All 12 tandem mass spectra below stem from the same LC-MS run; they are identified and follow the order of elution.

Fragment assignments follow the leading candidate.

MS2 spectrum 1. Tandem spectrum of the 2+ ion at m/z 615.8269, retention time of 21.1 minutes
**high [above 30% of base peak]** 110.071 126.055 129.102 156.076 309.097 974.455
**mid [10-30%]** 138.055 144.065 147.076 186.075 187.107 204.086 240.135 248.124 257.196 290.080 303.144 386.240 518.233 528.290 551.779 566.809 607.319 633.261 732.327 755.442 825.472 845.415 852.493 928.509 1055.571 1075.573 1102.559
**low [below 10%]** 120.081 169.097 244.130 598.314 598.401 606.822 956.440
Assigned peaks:
mz,ion
110.071,H immonium
120.081,F immonium
156.076,y1
257.196,b2
303.144,y2
386.240,b3
518.233,y4
551.779,y9^2
606.822,p-18^2
607.319,p-17^2
633.261,y5
732.327,y6
845.415,y7
928.509,b8
956.440,y8-18
974.455,y8
1075.573,b9
1102.559,y9
Possible peptides: {"KKEIVDTNFH": "99%"}

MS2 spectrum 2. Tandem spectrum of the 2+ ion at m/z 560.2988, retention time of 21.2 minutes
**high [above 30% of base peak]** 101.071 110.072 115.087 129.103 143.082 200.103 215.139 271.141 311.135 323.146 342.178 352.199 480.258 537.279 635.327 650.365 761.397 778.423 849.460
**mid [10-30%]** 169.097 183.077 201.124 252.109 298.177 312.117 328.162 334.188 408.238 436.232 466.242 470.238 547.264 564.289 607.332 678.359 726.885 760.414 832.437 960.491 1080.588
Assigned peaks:
mz,ion
101.071,Q immonium
110.072,H immonium
115.087,a2
143.082,b2
200.103,int(AQ)
215.139,y2
252.109,int(NH)
271.141,b3
323.146,int(ANH)
328.162,int(QAQ)
334.188,y3-18
342.178,b4
352.199,y3
436.232,int(IANH)
466.242,y4
470.238,b5
537.279,y5
650.365,y6
761.397,y7-17
778.423,y7
832.437,y8-17
849.460,y8
960.491,y9-17
Possible peptides: {"AAQAQIANHPV": "99%"}

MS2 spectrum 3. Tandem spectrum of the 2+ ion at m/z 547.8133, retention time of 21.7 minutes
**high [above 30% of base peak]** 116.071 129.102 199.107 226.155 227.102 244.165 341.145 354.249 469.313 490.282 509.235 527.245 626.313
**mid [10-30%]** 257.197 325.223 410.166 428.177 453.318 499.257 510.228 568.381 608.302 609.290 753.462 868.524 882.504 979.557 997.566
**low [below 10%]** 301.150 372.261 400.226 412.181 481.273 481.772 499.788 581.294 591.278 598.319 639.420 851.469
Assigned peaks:
mz,ion
116.071,y1
199.107,a2
226.155,y2-18
227.102,b2
244.165,y2
257.197,int(KK)
301.150,int(NSV)
325.223,int(VPK)
341.145,b3
354.249,y3-18
372.261,y3
410.166,b4-18
428.177,b4
453.318,int(VPKK)
469.313,y4
481.273,b9-18^2
481.772,b9-17^2
490.282,b9^2
509.235,b5-18
527.245,b5
568.381,y5
598.319,a6
608.302,b6-18
609.290,b6-17
626.313,b6
851.469,b8
868.524,y8
979.557,b9
997.566,y9
Possible peptides: {"PENSVVPKKP": "99%"}

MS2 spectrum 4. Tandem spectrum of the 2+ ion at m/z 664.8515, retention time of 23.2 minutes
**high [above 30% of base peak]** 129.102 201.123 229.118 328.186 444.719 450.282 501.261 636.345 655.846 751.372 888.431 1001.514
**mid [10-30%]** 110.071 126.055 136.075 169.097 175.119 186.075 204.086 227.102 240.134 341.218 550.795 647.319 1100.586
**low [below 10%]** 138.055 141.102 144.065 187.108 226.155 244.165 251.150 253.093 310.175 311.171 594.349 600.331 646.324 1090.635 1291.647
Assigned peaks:
mz,ion
110.071,H immonium
175.119,y1
201.123,a2
229.118,b2
251.150,int(IH)
253.093,int(HD)
310.175,b3-18
328.186,b3
444.719,y7^2
450.282,y3
501.261,y8^2
550.795,y9^2
600.331,y10^2
636.345,y5
655.846,p-18^2
751.372,y6
888.431,y7
1001.514,y8
1100.586,y9
Possible peptides: {"EVVIHDADKFR": "99%"}

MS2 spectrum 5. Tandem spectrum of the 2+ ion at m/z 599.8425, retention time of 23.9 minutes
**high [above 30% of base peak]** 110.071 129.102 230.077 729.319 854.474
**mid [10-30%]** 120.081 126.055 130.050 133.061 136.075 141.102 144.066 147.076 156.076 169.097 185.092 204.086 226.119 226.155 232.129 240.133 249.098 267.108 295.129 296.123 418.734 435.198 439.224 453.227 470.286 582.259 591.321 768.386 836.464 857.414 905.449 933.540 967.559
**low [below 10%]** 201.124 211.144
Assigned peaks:
mz,ion
133.061,y1
141.102,a2
169.097,b2
232.129,y2
240.133,b3
418.734,b9-18^2
836.464,b9-18
854.474,b9
967.559,b10
Possible peptides: {"APAAKTVNTIVN": "90%"}

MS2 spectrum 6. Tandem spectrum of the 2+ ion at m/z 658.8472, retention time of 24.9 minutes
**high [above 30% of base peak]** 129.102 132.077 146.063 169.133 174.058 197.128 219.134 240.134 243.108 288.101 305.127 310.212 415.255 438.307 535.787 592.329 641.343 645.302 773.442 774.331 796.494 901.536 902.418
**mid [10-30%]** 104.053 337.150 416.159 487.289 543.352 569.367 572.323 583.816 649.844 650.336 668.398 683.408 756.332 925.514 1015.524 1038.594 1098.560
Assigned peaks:
mz,ion
104.053,M immonium
146.063,a1
169.133,int(PV-28)
174.058,b1
197.128,int(PV)
219.134,y2
243.108,int(NQ)
288.101,b2
310.212,int(PVL)
415.255,y4
416.159,b3
438.307,int(KPVL)
487.289,int(KTEK)
543.352,y5
572.323,y10^2
645.302,b5
649.844,p-18^2
650.336,p-17^2
756.332,b6-18
773.442,y7
901.536,y8
1098.560,b9
Possible peptides: {"(ac)-MNQKTEKPVLS": "99%"}

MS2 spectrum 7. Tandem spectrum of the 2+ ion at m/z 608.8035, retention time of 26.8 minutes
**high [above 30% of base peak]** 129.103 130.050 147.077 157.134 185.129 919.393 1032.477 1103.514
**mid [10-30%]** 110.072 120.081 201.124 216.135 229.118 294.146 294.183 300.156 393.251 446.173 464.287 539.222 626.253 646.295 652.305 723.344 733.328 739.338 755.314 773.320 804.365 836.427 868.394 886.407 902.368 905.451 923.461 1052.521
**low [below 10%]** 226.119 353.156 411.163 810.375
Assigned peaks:
mz,ion
110.072,H immonium
120.081,F immonium
130.050,y1-17
147.077,y1
157.134,a2
185.129,b2
201.124,int(ID-28)
229.118,int(ID)
294.146,y2
300.156,int(AID)
353.156,int(SHQ)
411.163,int(DASH)
646.295,y5
733.328,y6
804.365,y7
836.427,b8
902.368,y8-17
905.451,b9-18
919.393,y8
923.461,b9
1032.477,y9
1052.521,b10-18
1103.514,y10
Possible peptides: {"IAIDASHQSFQ": "99%"}

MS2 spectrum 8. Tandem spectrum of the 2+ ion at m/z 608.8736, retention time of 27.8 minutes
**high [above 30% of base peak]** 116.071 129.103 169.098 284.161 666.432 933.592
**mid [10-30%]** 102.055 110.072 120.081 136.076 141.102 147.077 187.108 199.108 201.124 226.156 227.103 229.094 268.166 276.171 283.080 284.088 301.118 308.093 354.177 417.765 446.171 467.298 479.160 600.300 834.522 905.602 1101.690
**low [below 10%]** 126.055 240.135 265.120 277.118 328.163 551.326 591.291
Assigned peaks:
mz,ion
116.071,y1
169.098,y2-18
187.108,y2
240.135,int(AAP)
268.166,int(PAV)
284.161,y3
417.765,b9^2
467.298,b10^2
551.326,y6
666.432,b7
834.522,b9
933.592,b10
1101.690,b12
Possible peptides: {"KKAAPAVPAVPAP": "90%"}

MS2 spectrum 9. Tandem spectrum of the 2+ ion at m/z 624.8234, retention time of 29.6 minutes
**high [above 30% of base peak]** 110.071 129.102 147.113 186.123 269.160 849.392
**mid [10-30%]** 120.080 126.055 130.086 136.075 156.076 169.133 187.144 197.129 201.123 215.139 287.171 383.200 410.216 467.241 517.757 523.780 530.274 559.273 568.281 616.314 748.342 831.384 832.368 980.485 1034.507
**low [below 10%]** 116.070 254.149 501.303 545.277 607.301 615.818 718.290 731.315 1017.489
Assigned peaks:
mz,ion
110.071,H immonium
120.080,F immonium
186.123,int(GK)
187.144,a2
197.129,b2-18
215.139,b2
254.149,b3-18
269.160,y2
287.171,int(TGK)
383.200,y3
501.303,b5
517.757,y9^2
530.274,y4
559.273,b10^2
568.281,y10^2
615.818,p-18^2
616.314,p-17^2
731.315,y6-17
748.342,y6
831.384,y7-18
832.368,y7-17
849.392,y7
980.485,b9
1017.489,y9-17
1034.507,y9
Possible peptides: {"LTGKTSMFNHI": "99%"}

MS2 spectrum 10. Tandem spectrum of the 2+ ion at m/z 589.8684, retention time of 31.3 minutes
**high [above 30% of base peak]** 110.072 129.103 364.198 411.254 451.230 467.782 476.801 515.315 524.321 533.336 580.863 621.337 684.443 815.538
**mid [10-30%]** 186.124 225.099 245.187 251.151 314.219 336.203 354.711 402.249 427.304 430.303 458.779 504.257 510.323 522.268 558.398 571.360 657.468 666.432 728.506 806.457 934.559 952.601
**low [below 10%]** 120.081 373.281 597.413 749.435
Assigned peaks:
mz,ion
110.072,H immonium
186.124,int(KG)
225.099,int(HS)
245.187,y2
251.151,int(LH)
314.219,int(KGK)
336.203,a3
364.198,b3
373.281,y3
427.304,int(KGKL)
430.303,y4
451.230,b4
467.782,b9^2
476.801,y9^2
504.257,b5-18
515.315,b10-18^2
522.268,b5
524.321,b10^2
558.398,y5
580.863,p-18^2
621.337,b6
657.468,y6
728.506,y7
749.435,b7
806.457,b8
815.538,y8
952.601,y9
Possible peptides: {"(ac)-ALHSAVKGKLL": "99%"}

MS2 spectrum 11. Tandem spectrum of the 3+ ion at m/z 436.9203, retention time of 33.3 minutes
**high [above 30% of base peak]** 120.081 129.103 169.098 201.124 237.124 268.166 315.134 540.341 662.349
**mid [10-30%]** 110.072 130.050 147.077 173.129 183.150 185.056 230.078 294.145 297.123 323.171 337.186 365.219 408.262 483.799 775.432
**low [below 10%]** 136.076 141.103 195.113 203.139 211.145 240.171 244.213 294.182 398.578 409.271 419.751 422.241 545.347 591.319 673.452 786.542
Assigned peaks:
mz,ion
120.081,F immonium
130.050,y1-17
147.077,y1
230.078,b2
268.166,y4^2
294.145,y2
398.578,y9^3
419.751,y6^2
422.241,y3
483.799,y7^2
540.341,y8^2
Possible peptides: {"DNLKRFLKFQ": "99%"}

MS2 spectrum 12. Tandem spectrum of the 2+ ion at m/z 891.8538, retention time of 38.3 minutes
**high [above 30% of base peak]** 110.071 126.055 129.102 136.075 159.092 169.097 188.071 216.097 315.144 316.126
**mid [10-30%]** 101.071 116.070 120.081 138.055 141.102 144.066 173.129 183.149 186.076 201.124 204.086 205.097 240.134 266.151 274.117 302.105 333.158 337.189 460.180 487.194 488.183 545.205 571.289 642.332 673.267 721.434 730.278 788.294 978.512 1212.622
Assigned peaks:
mz,ion
101.071,Q immonium
159.092,W immonium
205.097,y1
302.105,b3
333.158,y2
488.183,b4
545.205,b5
673.267,b6
788.294,b7
Possible peptides: {"ADDWGQDWSNSTSQW": "90%"}

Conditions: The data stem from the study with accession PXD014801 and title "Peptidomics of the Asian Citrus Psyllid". organism=Diaphorina citri. Digestion enzyme: none used. The data come from Orbitrap Fusion Lumos.